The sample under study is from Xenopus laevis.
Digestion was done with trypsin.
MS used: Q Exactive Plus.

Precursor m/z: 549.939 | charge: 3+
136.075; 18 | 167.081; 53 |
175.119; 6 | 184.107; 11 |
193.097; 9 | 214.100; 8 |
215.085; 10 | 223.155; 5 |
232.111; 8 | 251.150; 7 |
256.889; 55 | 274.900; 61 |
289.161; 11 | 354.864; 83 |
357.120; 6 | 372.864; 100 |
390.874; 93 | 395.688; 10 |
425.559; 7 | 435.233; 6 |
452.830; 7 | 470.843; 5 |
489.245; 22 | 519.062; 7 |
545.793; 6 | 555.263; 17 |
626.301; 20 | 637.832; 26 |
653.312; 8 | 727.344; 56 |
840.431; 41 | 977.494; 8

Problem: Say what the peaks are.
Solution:
y1	175.12
y2	289.16
y4	555.26
y5	626.30
y6	727.34
y7	840.43
y8	977.49
y8++	489.25
y9++	545.79
y11++	637.83
y11+++	425.56
b3-NH3	357.12
b6-H2O	653.31
b7-H2O++	395.69
a2	232.11
internal-PSLH	435.23

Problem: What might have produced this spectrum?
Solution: QMNPSLHITAHENR - confident